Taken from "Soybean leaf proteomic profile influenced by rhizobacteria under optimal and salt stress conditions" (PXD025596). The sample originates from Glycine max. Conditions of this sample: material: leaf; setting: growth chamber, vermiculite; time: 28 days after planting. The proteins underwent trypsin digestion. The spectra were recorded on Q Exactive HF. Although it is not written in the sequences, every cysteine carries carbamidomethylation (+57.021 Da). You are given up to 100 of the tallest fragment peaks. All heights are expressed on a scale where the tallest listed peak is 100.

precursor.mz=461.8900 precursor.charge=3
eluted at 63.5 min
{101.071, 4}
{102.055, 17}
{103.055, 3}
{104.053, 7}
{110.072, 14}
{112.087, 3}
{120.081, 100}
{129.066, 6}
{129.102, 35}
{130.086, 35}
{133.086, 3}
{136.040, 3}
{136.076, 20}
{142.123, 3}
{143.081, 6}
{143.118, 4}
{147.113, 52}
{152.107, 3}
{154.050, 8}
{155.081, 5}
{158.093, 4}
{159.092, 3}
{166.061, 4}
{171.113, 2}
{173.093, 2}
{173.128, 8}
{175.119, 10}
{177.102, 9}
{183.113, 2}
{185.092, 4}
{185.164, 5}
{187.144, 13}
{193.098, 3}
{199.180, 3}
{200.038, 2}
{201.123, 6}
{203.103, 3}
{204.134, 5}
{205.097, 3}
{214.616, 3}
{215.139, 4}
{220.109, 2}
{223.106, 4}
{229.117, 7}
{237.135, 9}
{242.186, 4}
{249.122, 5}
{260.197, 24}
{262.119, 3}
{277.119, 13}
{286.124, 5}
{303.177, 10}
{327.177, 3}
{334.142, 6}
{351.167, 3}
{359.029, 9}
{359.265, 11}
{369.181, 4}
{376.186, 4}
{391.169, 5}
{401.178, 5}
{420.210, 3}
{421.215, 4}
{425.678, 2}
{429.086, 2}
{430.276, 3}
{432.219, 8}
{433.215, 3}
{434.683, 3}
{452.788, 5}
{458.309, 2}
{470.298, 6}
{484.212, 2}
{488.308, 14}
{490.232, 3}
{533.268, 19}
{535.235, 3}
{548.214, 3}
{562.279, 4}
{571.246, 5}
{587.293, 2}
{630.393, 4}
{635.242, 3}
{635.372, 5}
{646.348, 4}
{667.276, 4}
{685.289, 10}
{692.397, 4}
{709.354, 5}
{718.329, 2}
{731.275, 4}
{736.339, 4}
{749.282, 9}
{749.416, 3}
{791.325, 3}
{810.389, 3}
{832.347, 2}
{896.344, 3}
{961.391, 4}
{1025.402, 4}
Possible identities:
- SM[Oxidation]REDGGFEVIK [0.99]
Elemental formula: C58H94N16O21S | Explained intensity: 51% | Backbone bonds with an ion: 8 of 11 | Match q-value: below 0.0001 | Order not fixed by the main ion series: S1-R3, E4-D5
Fragment annotation:
  102.055 imm(E)
  104.053 imm(M)
  112.087 imm(R-NH3)
  120.081 imm(F)
  129.102 y1-H2O
  130.086 y1-NH3
  147.113 y1
  242.186 y2-H2O
  260.197 y2
  262.119 int. GGF
  327.177 b3-CH4SO
  359.265 y3
  376.186 int. FEV
  391.169 b3
  401.178 int. RED
  470.298 y4-H2O
  488.308 y4
  548.214 int. M[Oxidation]RED
  571.246 b5-CH4SO
  635.242 b5
  635.372 y5
  685.289 b7-CH4SO
  692.397 y6
  731.275 b7-H2O
  749.282 b7
  749.416 y7
  896.344 b8
  1025.402 b9